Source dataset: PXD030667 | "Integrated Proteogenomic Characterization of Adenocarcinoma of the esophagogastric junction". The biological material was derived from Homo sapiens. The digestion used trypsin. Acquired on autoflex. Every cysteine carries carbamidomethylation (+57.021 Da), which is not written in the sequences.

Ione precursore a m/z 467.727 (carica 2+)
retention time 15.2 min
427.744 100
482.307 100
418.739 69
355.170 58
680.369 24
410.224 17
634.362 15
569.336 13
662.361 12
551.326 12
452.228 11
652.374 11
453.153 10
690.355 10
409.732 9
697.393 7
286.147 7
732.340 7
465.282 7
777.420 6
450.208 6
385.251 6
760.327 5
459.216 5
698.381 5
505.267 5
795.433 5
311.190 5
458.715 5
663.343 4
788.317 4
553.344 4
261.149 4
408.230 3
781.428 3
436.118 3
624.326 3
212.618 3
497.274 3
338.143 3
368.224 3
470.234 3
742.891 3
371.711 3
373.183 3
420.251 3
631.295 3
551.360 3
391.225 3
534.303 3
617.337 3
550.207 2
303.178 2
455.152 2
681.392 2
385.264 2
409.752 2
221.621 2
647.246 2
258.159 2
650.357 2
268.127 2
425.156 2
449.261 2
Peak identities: 482.307 = y4; 418.739 = parent-H3PO4²⁺; 355.170 = b3-H3PO4; 680.369 = y6-H3PO4; 662.361 = b6-H3PO4; 551.326 = y5-H3PO4; 452.228 = b4-H3PO4; 453.153 = b3; 286.147 = b2; 732.340 = a6; 465.282 = y4-NH3; 385.251 = y3; 760.327 = b6; 459.216 = parent-NH3²⁺; 458.715 = parent-H2O²⁺; 436.118 = b3-NH3; 368.224 = y3-NH3; 631.295 = y5-H2O; 550.207 = b4; 647.246 = b5; 258.159 = a2; 425.156 = a3
Suggested sequence: RES[Phospho]PPIR (prob. 99%)
Chemical formula: C36H64N13O14P
Monoisotopic mass: 933.4433 Da
Intensity explained: 55%
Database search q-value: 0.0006
Source protein: Nuclear receptor corepressor 1 (NCOR1, O75376)
Residues the ladder does not order: R1-E2